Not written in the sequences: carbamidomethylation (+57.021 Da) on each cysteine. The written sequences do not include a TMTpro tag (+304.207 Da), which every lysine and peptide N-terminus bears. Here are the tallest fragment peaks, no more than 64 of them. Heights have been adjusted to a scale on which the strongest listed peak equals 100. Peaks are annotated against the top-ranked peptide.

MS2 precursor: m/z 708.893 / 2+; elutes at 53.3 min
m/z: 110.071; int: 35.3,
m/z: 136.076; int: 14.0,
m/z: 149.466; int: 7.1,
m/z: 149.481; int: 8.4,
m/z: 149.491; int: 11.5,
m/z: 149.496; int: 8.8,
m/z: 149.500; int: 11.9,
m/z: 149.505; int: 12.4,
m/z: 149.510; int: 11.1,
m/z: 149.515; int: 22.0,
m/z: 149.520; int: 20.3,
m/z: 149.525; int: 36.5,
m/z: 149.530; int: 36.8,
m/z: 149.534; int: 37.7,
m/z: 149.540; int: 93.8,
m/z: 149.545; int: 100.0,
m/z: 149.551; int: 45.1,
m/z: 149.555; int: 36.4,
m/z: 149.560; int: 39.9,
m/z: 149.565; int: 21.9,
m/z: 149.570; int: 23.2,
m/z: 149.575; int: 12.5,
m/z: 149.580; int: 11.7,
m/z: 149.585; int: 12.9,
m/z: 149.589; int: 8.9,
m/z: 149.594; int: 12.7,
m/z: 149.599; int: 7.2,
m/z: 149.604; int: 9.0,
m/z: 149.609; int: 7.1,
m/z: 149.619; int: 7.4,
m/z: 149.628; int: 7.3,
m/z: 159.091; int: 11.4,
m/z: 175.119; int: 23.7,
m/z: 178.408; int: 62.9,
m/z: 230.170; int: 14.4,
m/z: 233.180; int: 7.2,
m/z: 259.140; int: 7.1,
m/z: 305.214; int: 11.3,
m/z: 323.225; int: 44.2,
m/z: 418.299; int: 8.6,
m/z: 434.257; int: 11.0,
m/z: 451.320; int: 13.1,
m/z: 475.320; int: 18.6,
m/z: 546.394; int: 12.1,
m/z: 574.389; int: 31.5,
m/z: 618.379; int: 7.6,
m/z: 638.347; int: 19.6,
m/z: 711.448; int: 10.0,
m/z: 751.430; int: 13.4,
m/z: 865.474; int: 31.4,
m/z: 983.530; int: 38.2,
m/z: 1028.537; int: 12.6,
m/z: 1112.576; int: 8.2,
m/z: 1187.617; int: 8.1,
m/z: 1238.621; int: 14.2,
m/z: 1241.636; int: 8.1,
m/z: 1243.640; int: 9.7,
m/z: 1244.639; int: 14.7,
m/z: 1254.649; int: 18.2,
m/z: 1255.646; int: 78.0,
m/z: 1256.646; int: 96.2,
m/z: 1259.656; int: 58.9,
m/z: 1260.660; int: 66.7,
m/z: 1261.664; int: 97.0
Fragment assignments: y1 +R = 175.12, y8 = 983.53, b1 +E = 434.26, b3 +GF = 638.35, b4 +I = 751.43, b5 +N = 865.47, b6 +Y = 1028.54, y2-NH3 = 259.14, imm. Y = 136.08, cleaved tag = 305.21
Shortlist:
1. EGFINYLTR - 90%
Chemical formula: C59[13C]7H102N14[15N]2O18 | Calculated mass: 1415.7734 Da | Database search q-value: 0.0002 | Protein: Kunitz-type protease inhibitor 1 (SPINT1, O43278) | Position in protein: 135-143 | Neutral mass: 1415.771 Da

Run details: The analysed material came from Homo sapiens. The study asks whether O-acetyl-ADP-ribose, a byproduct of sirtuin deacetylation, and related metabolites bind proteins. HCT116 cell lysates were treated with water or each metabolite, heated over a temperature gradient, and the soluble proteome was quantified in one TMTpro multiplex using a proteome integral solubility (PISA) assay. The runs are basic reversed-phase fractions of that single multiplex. Recorded for this sample: strain: HCT116; material: cell lysate; extract: soluble fraction after 48-58 °C heat gradient; multiplexed treatments: water control, O-acetyl-ADP-ribose, ADP-ribose, nicotinamide, NAD, AMP (1 mM each). Cleaved with trypsin. Fragmentation by HCD; spectra measured on Orbitrap Fusion Lumos.